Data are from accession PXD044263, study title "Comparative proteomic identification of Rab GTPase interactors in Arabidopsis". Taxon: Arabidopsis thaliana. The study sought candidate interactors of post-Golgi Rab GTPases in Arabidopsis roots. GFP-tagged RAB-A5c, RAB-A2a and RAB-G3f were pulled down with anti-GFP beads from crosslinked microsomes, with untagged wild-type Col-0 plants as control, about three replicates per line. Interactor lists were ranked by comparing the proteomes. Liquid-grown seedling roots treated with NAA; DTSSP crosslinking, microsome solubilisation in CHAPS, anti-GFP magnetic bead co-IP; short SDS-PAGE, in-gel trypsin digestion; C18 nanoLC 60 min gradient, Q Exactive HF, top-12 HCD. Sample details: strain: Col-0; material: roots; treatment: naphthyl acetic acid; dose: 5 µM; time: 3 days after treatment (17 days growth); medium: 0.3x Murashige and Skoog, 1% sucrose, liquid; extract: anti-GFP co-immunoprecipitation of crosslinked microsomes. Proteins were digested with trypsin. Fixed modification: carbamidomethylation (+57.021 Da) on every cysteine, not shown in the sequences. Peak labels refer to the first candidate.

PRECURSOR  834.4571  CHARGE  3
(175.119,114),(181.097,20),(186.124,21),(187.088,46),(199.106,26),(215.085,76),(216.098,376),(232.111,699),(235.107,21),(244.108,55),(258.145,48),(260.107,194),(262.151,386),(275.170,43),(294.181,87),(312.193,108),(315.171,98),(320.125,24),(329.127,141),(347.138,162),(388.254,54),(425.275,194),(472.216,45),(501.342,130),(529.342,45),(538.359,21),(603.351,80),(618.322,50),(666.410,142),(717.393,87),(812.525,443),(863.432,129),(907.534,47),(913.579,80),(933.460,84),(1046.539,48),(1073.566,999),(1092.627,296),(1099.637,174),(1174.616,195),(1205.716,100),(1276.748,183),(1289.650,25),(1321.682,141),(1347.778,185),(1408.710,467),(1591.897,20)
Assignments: 812.525 is y7, 1099.637 is y10, 501.342 is y4, 717.393 is b7, 933.460 is b9, 913.579 is y8, 388.254 is y3, 618.322 is b6, 258.145 is y2-NH3, 1046.539 is b10, 275.170 is y2, 1289.650 is b12, 186.124 is b2
Putative peptide: GKDGFLVTDIWGLDATPTILIQK (prob. 99%)
Modified residues: none; Share of listed intensity explained: 18%; Cleavages seen: 12 of 22